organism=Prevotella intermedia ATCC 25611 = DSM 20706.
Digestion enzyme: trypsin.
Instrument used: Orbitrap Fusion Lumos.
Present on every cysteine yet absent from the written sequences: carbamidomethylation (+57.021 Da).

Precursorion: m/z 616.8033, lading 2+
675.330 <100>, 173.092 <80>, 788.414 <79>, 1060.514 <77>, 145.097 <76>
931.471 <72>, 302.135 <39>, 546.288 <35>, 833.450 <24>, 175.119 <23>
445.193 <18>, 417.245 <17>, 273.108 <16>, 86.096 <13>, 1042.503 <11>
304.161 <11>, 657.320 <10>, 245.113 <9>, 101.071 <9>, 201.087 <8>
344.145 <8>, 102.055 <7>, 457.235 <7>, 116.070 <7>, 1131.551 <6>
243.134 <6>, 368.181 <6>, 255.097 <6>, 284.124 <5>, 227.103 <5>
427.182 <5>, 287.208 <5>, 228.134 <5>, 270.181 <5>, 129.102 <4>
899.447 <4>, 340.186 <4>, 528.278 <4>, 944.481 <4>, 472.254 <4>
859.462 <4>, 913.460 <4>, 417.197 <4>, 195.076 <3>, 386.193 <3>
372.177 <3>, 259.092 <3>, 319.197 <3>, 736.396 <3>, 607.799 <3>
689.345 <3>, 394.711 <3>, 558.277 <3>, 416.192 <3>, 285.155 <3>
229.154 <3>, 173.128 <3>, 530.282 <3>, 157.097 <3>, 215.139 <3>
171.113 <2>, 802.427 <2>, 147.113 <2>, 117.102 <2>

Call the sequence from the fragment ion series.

Given a precursor m/z of 616.8033 and a charge of 2+, the neutral mass equals 1231.592 Da.

y series, C-terminal residue first, counted from water plus a proton (19.018):
y1 175.119: +156.101 = R
y2 304.161: +129.042 = E
y3 417.245: +113.084 = L/I
y4 546.288: +129.043 = E
y5 675.330: +129.042 = E
y6 788.414: +113.084 = L/I
y7 931.471: +143.057 = E(+14.02)
y8 1060.514: +129.043 = E
y9 1131.551: +71.037 = A
From the final y ion to the full peptide (MH+): 101.05 = T

From a start of one proton (1.007), the b ions read from the N-terminal end:
b2 173.092: +172.085 = a mass that would fit A + T
b3 302.135: +129.043 = E
b4 445.193: +143.058 = E(+14.02)
b5 558.277: +113.084 = L/I

The peptide comes out as TAEE[Methyl]IEELER, calculated mass 1231.593 Da. Telling L from I takes more than these masses.

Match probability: 90%
Assigned peaks:
immonium L/I	86.10
immonium E	102.06
a2	145.10
b2	173.09
y1	175.12
int AE	201.09
int IE-CO	215.14
int IE	243.13
int EE[Methyl]-CO	245.11
int EE[Methyl]-H2O	255.10
int EE	259.09
int EE[Methyl]	273.11
b3-H2O	284.12
b3	302.14
y2	304.16
int AEE[Methyl]	344.15
int EE[Methyl]I-H2O	368.18
int IEE	372.18
int EE[Methyl]I	386.19
y6++	394.71
a4	417.20
y3	417.25
b4-H2O	427.18
b4	445.19
y7-H2O++	457.24
y4-H2O	528.28
a5	530.28
y4	546.29
b5	558.28
precursor-H2O++	607.80
y5-H2O	657.32
y5	675.33
y6	788.41
y7-H2O	913.46
y7	931.47
y8-H2O	1042.50
y8	1060.51
y9	1131.55